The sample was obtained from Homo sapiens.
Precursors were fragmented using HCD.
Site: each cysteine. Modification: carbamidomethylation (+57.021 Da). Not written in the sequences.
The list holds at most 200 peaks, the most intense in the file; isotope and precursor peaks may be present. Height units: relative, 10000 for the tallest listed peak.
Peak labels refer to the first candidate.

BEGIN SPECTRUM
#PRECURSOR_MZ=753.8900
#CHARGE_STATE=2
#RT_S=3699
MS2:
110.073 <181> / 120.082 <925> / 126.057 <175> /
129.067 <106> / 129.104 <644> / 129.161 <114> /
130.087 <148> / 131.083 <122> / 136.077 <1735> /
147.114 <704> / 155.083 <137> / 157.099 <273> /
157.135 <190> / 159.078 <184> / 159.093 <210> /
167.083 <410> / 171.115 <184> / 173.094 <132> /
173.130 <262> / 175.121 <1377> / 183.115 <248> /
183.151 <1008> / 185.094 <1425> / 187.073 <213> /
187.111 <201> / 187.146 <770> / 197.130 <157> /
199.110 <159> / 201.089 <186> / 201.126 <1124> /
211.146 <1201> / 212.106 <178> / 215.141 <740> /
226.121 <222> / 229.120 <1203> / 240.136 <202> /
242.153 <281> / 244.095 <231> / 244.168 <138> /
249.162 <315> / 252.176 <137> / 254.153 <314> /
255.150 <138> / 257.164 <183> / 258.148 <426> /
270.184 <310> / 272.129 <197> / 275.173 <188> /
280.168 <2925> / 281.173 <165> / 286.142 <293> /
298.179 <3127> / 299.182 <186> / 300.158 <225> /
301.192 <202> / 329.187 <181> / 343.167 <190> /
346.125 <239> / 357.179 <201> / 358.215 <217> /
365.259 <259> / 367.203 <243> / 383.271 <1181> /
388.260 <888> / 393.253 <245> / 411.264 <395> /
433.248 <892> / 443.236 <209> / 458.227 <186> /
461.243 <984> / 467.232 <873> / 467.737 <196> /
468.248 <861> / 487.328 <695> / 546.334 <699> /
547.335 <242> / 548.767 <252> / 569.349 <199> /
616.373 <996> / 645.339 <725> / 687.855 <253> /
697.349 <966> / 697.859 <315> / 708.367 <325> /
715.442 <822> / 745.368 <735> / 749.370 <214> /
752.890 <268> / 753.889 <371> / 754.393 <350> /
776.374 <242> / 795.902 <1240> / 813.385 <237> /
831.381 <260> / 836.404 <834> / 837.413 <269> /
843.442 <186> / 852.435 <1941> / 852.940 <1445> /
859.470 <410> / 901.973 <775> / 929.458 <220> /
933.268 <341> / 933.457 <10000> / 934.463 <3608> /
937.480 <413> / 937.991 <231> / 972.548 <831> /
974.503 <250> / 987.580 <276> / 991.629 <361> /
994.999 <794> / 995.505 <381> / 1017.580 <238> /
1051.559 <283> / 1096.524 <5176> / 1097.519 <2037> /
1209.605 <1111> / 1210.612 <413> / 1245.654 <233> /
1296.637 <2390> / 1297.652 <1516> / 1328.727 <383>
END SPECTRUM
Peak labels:
120.08,immonium F
136.08,immonium Y
157.10,int PS-CO
167.08,int PS-H2O
173.13,int SI-CO
175.12,y1
183.12,int SI-H2O
183.15,a2
185.09,int PS
201.13,int SI
211.15,b2
270.18,a3
280.17,b3-H2O
281.17,b3-H2O isotope
298.18,b3
299.18,b3 isotope
383.27,a4
393.25,b4-H2O
411.26,b4
458.23,y7-H2O^2+
461.24,int PSIY
467.23,y7^2+
467.74,y7^2+ isotope
548.77,y8^2+
697.35,y11^2+
749.37,y5
753.89,parent^2+
754.39,parent^2+ isotope
836.40,y6
837.41,y6 isotope
933.46,y7
934.46,y7 isotope
1096.52,y8
1097.52,y8 isotope
1209.61,y9
1210.61,y9 isotope
1296.64,y10
Peptide: LPSIYPSFTYYR
Certainty: 99%
Could also be: none
PTMs: none; Elemental formula: C74H103N15O19; Monoisotopic mass: 1505.7555 Da; Share of listed intensity explained: 58%; Cleavages seen: 8 of 11; Precursor neutral mass: 1505.765 Da